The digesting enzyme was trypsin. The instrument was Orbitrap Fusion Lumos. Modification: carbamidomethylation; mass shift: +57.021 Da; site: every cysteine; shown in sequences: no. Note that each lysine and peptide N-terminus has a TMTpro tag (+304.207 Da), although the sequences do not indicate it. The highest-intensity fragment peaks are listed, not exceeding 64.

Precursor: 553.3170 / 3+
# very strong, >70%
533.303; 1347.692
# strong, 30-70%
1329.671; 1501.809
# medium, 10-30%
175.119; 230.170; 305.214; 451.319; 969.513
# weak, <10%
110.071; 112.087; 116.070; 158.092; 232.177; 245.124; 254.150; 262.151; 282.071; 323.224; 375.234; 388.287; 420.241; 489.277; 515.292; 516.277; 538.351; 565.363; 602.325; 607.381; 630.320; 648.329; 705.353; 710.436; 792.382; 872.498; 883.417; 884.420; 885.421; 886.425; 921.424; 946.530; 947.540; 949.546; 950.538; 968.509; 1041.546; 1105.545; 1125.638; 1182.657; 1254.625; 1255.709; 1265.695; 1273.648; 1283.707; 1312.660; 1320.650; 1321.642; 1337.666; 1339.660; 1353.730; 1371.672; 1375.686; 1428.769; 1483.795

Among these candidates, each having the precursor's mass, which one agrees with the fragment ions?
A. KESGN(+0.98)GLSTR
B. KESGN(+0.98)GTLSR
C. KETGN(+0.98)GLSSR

Answer: B, KESGN(+0.98)GTLSR.

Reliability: firm
Annotated peaks:
imm(R-NH3)	112.09
y(1)-NH3	158.09
y(1)	175.12
y(2)-NH3	245.12
y(2)	262.15
cleaved tag	305.21
y(3)	375.23
y(5)-H2O	515.29
y(5)-NH3	516.28
y(5)	533.30
y(6)-H2O	630.32
y(6)	648.33
y(7)	705.35
y(8)	792.38
y(9)	921.42
b(5)	1125.64
b(6)	1182.66
a(7)	1255.71
b(7)-H2O	1265.70
b(7)	1283.71